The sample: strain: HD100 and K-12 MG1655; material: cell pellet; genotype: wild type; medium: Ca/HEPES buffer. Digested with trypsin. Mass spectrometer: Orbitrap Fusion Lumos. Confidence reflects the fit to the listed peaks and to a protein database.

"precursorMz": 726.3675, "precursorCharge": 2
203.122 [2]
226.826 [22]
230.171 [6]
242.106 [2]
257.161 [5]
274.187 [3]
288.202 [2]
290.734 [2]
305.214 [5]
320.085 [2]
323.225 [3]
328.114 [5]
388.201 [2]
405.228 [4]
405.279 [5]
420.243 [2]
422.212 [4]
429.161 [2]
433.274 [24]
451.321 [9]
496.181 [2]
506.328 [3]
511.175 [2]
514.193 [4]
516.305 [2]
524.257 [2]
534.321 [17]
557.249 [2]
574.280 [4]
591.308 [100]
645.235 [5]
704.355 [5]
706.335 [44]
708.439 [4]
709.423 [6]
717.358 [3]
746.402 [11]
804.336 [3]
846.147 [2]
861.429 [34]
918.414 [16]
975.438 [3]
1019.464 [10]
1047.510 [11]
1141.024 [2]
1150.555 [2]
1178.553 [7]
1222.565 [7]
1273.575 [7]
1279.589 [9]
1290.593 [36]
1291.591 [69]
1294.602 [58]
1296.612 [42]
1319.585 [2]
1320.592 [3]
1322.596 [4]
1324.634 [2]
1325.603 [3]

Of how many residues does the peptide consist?
The peptide is 9 residues long.

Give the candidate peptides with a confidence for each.
[+304.2071]-QTPDDWMVR (prob. 99%)

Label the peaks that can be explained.
274.187	y2+
405.228	y3+
591.308	y4+
706.335	y5+
918.414	y7+
1019.464	y8+
433.274	b1+
534.321	b2+
746.402	b4+
861.429	b5+
1047.510	b6+
1178.553	b7+
257.161	y2-NH3+
388.201	y3-NH3+
574.280	y4-NH3+
804.336	y6-NH3+
516.305	b2-H2O+
405.279	a1+
506.328	a2+
1150.555	a7+
717.358	parent-H2O++
328.114	int(PDD)
429.161	int(TPDD)
514.193	int(PDDW)
645.235	int(PDDWM)
305.214	whole tag

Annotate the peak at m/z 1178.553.
The identity of the m/z 1178.553 peak is b7+: the first 7 residues (QTPDDWM), charge 1+.

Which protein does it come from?
Putative glutamate--cysteine ligase 2 (Bd2263, Q6MKW4), residues 276 to 284.